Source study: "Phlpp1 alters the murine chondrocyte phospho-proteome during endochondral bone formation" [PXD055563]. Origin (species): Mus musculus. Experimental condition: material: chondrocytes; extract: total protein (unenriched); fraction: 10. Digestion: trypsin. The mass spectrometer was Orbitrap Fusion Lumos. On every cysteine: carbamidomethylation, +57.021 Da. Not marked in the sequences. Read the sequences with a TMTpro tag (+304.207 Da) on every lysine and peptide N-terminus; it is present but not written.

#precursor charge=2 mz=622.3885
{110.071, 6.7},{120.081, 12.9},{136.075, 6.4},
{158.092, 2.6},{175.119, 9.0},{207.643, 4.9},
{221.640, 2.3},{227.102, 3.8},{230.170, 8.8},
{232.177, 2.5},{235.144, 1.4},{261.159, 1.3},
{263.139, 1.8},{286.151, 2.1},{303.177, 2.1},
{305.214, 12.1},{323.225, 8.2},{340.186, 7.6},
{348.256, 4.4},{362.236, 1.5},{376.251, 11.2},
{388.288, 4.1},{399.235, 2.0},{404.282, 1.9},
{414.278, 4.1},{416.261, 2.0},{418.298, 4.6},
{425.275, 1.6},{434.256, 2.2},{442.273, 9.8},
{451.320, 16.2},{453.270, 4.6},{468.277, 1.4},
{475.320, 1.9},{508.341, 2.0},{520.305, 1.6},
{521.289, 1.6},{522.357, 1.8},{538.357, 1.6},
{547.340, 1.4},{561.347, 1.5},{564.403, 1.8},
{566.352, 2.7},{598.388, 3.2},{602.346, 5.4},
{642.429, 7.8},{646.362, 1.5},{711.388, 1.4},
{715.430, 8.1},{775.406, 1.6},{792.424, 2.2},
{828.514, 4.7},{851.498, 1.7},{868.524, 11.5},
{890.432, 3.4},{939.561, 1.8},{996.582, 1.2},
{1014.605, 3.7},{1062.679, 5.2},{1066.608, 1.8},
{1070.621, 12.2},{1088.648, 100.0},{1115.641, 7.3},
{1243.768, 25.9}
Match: APELLLGAR
Probability correct: 0.99
Mods: only the fixed ones
Formula: C50[13C]7H99N13[15N]2O15
Theoretical neutral mass: 1242.7621 Da
Precursor mass error: +0.3 ppm
Peak labels: y1-NH3 158.09; y1 175.12; y3-NH3 286.15; y3 303.18; tag ion 305.21; a1 348.26; b1 376.25; y4-NH3 399.24; y4 416.26; b3 602.35; y6 642.43; b4 715.43; b5 828.51; y8-NH3 851.50; y8 868.52; parent 1243.77